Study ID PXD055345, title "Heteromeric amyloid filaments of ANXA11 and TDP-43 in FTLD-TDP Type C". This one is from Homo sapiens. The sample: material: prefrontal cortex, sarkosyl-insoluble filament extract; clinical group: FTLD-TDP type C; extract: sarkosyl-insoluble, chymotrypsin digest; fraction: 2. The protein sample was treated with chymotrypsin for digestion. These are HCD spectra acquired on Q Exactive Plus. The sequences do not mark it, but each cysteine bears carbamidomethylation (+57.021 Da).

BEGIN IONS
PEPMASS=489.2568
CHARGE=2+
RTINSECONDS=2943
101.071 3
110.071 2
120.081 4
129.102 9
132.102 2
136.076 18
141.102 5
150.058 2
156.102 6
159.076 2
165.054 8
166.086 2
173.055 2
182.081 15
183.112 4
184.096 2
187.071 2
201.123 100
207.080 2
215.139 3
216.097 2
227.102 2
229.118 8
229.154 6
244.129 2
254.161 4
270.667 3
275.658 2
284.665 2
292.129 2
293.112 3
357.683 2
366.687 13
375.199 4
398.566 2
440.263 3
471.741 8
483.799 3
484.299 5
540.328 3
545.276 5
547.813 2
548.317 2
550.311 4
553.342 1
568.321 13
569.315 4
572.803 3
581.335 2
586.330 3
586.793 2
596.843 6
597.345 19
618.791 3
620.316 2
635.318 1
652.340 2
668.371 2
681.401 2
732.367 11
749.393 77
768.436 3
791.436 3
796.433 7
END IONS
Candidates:
* DIPRVSQY (very strong, 99%)
PTMs: none; Chemical formula: C43H68N12O14; Theoretical neutral mass: 976.4978 Da; Explained intensity: 66%; Bond coverage: 5 of 7; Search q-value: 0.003; Measured neutral mass: 976.499 Da; Cleavage: one end was not made by the enzyme; Residues the ladder does not order: D1-I2, R4-V5
Annotated peaks: immonium Q (101.071) | immonium Y (136.076) | y1 (182.081) | a2 (201.123) | internal SQ (216.097) | b2 (229.118) | internal PR (254.161) | y2-H2O (292.129) | y2-NH3 (293.112) | y6-NH3^2+ (366.687) | y6^2+ (375.199) | internal PRVS (440.263) | a5 (553.342) | internal PRVSQ (568.321) | b5 (581.335) | y5-NH3 (635.318) | y5 (652.340) | b6 (668.371) | y6-NH3 (732.367) | y6 (749.393) | a7 (768.436) | b7 (796.433)